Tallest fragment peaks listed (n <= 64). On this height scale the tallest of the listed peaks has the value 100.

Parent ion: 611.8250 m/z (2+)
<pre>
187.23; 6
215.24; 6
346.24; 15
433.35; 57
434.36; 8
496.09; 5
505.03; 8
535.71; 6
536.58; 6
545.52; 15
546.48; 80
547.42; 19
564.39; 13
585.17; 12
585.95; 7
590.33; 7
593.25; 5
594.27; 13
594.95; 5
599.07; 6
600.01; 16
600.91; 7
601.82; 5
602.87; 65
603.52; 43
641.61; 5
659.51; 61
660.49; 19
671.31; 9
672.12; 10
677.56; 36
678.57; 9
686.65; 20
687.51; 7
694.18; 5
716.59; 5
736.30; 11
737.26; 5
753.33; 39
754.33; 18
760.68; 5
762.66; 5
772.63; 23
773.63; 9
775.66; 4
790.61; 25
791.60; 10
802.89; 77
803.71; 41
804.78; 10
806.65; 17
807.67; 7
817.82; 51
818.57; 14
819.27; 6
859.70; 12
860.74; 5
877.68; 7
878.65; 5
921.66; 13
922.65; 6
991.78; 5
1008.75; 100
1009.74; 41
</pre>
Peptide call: TLSDFIISNGR
Probability: 99%
Molecular formula: C53H87N15O18 | Monoisotopic mass: 1221.6354 Da | Explained intensity: 57% | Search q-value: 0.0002 | Precursor neutral mass: 1221.635 Da
Peaks accounted for: 346.24 y3 | 433.35 y4 | 546.48 y5 | 659.51 y6 | 806.65 y7 | 921.66 y8 | 1008.75 y9 | 505.03 y9++ | 564.39 b5 | 677.56 b6 | 790.61 b7 | 877.68 b8 | 641.61 y6-H2O | 772.63 b7-H2O | 859.70 b8-H2O | 187.23 a2 | 762.66 a7 | 602.87 p-H2O++ | 434.36 y4 isotope | 547.42 y5 isotope | 660.49 y6 isotope | 678.57 b6 isotope | 773.63 b7-H2O isotope | 791.60 b7 isotope | 807.67 y7 isotope | 860.74 b8-H2O isotope | 922.65 y8 isotope | 1009.74 y9 isotope

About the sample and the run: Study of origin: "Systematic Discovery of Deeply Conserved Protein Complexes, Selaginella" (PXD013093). Organism(s): Selaginella moellendorffii. The proteins were cleaved with trypsin. Data were collected on Orbitrap Fusion Lumos. Expect fragment mass errors of up to 0.5 m/z.